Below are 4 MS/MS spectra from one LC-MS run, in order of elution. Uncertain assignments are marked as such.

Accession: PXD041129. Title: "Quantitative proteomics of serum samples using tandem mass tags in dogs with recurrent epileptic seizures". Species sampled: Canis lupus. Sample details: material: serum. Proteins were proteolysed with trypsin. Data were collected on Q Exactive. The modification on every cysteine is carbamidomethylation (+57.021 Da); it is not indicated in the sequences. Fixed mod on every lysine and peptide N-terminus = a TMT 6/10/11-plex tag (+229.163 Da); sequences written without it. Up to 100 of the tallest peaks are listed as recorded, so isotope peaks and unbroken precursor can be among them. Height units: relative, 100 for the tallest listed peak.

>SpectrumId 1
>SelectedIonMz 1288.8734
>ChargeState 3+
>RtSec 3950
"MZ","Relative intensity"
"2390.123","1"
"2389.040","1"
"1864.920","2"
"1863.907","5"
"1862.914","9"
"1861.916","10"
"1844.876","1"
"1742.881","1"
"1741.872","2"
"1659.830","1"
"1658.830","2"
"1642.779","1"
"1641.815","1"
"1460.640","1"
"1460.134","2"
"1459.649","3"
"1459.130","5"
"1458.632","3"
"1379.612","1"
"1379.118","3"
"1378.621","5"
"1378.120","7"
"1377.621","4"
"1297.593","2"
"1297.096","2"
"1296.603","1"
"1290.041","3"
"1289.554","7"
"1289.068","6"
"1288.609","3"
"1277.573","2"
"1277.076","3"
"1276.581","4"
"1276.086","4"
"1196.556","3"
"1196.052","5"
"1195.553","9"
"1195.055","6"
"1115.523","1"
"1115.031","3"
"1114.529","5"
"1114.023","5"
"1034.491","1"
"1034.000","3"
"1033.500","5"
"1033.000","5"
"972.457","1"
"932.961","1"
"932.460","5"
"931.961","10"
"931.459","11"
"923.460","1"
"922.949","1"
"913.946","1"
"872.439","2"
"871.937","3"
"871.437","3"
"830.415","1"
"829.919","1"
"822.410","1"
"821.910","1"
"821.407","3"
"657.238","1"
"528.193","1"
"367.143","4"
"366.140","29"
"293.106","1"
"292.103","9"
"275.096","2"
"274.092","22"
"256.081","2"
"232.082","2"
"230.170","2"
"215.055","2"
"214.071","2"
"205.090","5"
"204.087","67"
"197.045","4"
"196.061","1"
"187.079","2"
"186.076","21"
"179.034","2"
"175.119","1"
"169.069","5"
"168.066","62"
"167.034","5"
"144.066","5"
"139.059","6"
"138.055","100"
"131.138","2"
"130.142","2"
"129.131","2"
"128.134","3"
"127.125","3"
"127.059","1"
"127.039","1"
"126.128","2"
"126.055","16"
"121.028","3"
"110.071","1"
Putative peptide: no reliable match

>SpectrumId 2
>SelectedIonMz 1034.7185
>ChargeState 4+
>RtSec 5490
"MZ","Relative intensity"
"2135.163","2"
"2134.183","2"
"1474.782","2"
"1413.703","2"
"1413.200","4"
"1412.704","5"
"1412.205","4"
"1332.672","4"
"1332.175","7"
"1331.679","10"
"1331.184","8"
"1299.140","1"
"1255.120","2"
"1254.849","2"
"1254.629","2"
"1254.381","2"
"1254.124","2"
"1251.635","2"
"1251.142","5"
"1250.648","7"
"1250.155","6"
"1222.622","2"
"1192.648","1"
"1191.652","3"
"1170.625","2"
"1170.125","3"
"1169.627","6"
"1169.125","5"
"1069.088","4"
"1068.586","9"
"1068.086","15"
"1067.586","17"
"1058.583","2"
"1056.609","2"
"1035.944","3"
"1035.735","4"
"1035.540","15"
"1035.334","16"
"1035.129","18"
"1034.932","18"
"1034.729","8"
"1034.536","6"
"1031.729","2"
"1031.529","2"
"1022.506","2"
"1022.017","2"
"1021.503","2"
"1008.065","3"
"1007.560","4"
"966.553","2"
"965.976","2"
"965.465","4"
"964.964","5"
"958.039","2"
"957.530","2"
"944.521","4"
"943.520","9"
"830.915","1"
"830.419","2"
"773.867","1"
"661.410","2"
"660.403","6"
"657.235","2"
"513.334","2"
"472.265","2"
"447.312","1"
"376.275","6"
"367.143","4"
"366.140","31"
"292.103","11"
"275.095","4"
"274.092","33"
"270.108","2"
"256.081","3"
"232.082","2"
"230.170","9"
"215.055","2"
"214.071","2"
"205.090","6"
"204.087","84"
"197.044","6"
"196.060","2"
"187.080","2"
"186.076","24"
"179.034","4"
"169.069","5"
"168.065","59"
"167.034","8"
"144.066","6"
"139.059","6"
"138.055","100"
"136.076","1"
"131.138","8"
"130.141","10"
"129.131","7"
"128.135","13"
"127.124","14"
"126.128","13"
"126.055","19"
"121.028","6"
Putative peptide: N(HexNAc4Hex5NeuAc2)LSMSLLPADFHK
Conf.: 90%
Modified residues: an N-glycan of composition HexNAc4Hex5NeuAc2 on N1; Cleavages seen: 6 of 12; Residues the ladder does not order: N1-L2, S3-L6, P8-D10
Fragment ions: y1 at 376.275, y2 at 513.334, y3 at 660.403, y6 at 943.520, y6++ at 472.265, y7 at 1056.609, y11 at 1474.782, HexNAc fragment oxonium at 138.055, HexNAc fragment oxonium at 144.066, HexNAc-2H2O oxonium at 168.065, HexNAc-H2O oxonium at 186.076, HexNAc oxonium at 204.087, NeuAc-H2O oxonium at 274.092, NeuAc oxonium at 292.103, HexHexNAc oxonium at 366.140, HexHexNAcNeuAc oxonium at 657.235, Y1++ at 1067.586, Y2++ at 1169.125, Y3++ at 1250.155, Y4++ at 1331.184, Y5++ at 1412.205, cleaved tag at 230.170, tag reporter at 126.128, tag reporter at 127.124, tag reporter at 128.135, tag reporter at 129.131, tag reporter at 130.141, tag reporter at 131.138, HexNAc fragment oxonium isotope at 139.059, HexNAc-2H2O oxonium isotope at 169.069, HexNAc-H2O oxonium isotope at 187.080, HexNAc oxonium isotope at 205.090, NeuAc-H2O oxonium isotope at 275.095, HexHexNAc oxonium isotope at 367.143, y3 isotope at 661.410, y6 isotope at 944.521, Y1++ isotope at 1068.086, Y1++ 2nd isotope at 1068.586, Y1++ 3rd isotope at 1069.088, Y2++ isotope at 1169.627, Y2++ 2nd isotope at 1170.125, Y2++ 3rd isotope at 1170.625, Y3++ isotope at 1250.648, Y3++ 2nd isotope at 1251.142, Y3++ 3rd isotope at 1251.635, Y4++ isotope at 1331.679, Y4++ 2nd isotope at 1332.175, Y4++ 3rd isotope at 1332.672, Y5++ isotope at 1412.704, Y5++ 2nd isotope at 1413.200, Y5++ 3rd isotope at 1413.703

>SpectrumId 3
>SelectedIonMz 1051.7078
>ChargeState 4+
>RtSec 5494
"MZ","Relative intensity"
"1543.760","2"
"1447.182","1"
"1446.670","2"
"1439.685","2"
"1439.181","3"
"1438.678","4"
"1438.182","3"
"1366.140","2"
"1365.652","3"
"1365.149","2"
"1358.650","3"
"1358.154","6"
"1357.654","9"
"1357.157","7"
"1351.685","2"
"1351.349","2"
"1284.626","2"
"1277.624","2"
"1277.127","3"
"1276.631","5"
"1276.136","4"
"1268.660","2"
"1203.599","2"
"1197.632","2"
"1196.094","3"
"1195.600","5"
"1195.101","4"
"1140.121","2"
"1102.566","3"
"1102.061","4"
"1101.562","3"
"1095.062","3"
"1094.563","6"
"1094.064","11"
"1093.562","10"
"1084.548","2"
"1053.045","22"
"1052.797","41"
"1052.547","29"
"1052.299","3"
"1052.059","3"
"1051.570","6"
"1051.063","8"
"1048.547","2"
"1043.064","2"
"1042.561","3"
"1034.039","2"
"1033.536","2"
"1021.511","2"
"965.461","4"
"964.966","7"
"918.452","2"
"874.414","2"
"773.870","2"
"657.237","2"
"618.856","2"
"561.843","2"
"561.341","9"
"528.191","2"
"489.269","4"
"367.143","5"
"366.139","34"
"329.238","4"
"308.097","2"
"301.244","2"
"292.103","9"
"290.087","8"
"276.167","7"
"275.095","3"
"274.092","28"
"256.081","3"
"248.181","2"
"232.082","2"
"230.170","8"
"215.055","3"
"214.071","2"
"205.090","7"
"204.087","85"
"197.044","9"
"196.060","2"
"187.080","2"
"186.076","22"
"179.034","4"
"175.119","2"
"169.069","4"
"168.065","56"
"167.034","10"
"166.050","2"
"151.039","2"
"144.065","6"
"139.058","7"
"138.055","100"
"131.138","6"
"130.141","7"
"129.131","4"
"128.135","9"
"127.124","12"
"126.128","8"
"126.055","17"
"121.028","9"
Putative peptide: VCPQCPLLAPLN(HexNAc4Hex5NeuAc1NeuGc1)DTR
Conf.: 90%
Modified residues: an N-glycan of composition HexNAc4Hex5NeuAc1NeuGc1 on N12; Cleavages seen: 8 of 14; Residues the ladder does not order: P3-C5, P6-L7, P10-D13
Fragment ions: y1 at 175.119, y2 at 276.167, b1 at 329.238, b2 at 489.269, b5 at 874.414, b7 at 1084.548, b8 at 1197.632, b9 at 1268.660, a1 at 301.244, HexNAc fragment oxonium at 138.055, HexNAc fragment oxonium at 144.065, HexNAc-2H2O oxonium at 168.065, HexNAc-H2O oxonium at 186.076, HexNAc oxonium at 204.087, NeuAc-H2O oxonium at 274.092, NeuGc-H2O oxonium at 290.087, NeuAc oxonium at 292.103, NeuGc oxonium at 308.097, HexHexNAc oxonium at 366.139, Hex2HexNAc oxonium at 528.191, HexHexNAcNeuAc oxonium at 657.237, Y1++ at 1093.562, Y2++ at 1195.101, Y3++ at 1276.136, Y4++ at 1357.157, Y5++ at 1438.182, cleaved tag at 230.170, tag reporter at 126.128, tag reporter at 127.124, tag reporter at 128.135, tag reporter at 129.131, tag reporter at 130.141, tag reporter at 131.138, HexNAc fragment oxonium isotope at 139.058, HexNAc-2H2O oxonium isotope at 169.069, HexNAc-H2O oxonium isotope at 187.080, HexNAc oxonium isotope at 205.090, NeuAc-H2O oxonium isotope at 275.095, HexHexNAc oxonium isotope at 367.143, Y1++ isotope at 1094.064, Y1++ 2nd isotope at 1094.563, Y1++ 3rd isotope at 1095.062, Y2++ isotope at 1195.600, Y2++ 2nd isotope at 1196.094, Y3++ isotope at 1276.631, Y3++ 2nd isotope at 1277.127, Y3++ 3rd isotope at 1277.624, Y4++ isotope at 1357.654, Y4++ 2nd isotope at 1358.154, Y4++ 3rd isotope at 1358.650, Y5++ isotope at 1438.678, Y5++ 2nd isotope at 1439.181, Y5++ 3rd isotope at 1439.685

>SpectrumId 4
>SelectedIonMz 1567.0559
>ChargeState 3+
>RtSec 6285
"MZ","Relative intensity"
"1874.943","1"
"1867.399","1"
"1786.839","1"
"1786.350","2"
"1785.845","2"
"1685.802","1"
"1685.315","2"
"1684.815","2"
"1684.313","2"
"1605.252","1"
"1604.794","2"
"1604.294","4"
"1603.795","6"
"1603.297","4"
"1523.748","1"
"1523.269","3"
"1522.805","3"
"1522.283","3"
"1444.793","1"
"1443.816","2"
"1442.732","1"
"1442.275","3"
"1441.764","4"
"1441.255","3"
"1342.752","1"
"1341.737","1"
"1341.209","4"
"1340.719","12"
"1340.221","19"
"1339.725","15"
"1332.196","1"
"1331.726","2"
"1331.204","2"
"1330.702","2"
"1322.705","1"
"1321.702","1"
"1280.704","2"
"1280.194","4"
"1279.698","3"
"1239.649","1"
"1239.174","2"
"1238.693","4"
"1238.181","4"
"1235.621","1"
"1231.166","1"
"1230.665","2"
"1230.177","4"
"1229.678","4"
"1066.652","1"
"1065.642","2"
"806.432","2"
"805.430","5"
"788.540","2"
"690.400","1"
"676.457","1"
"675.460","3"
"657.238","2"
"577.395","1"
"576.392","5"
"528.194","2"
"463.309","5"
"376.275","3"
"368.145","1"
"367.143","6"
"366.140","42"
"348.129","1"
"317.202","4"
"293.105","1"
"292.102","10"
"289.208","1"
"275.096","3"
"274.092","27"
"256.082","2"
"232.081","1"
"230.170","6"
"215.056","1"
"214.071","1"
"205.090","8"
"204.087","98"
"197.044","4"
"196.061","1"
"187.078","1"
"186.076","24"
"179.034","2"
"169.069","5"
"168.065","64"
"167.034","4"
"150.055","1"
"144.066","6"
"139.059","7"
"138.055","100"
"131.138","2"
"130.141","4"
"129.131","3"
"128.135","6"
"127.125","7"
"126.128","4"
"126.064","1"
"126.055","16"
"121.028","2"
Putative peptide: SPYIDNITNYNYLVLSK plus an N-glycan near 2223 Da; its composition is open, taking the precursor as the M+1 isotope peak
Conf.: 90%
Fragment ions: y1 at 376.275, y2 at 463.309, y3 at 576.392, y4 at 675.460, y5 at 788.540, y7 at 1065.642, y10 at 1443.816, b1 at 317.202, b4 at 690.400, b5 at 805.430, a1 at 289.208, HexNAc fragment oxonium at 138.055, HexNAc fragment oxonium at 144.066, HexNAc-2H2O oxonium at 168.065, HexNAc-H2O oxonium at 186.076, HexNAc oxonium at 204.087, HexHexNAc oxonium at 366.140, Hex2HexNAc oxonium at 528.194, Y0++ at 1238.181, Y1++ at 1339.725, Y2++ at 1441.255, Y3++ at 1522.283, Y4++ at 1603.297, Y5++ at 1684.313, cleaved tag at 230.170, tag reporter at 126.128, tag reporter at 127.125, tag reporter at 128.135, tag reporter at 129.131, tag reporter at 130.141, tag reporter at 131.138, HexNAc fragment oxonium isotope at 139.059, HexNAc-2H2O oxonium isotope at 169.069, HexNAc-H2O oxonium isotope at 187.078, HexNAc oxonium isotope at 205.090, HexHexNAc oxonium isotope at 367.143, HexHexNAc oxonium 2nd isotope at 368.145, y3 isotope at 577.395, y4 isotope at 676.457, b5 isotope at 806.432, y7 isotope at 1066.652, Y0++ isotope at 1238.693, Y1++ isotope at 1340.221, Y1++ 2nd isotope at 1340.719, Y1++ 3rd isotope at 1341.209, Y2++ isotope at 1441.764, Y2++ 2nd isotope at 1442.275, Y4++ isotope at 1603.795, Y4++ 2nd isotope at 1604.294, Y4++ 3rd isotope at 1604.794, Y5++ isotope at 1684.815, Y5++ 2nd isotope at 1685.315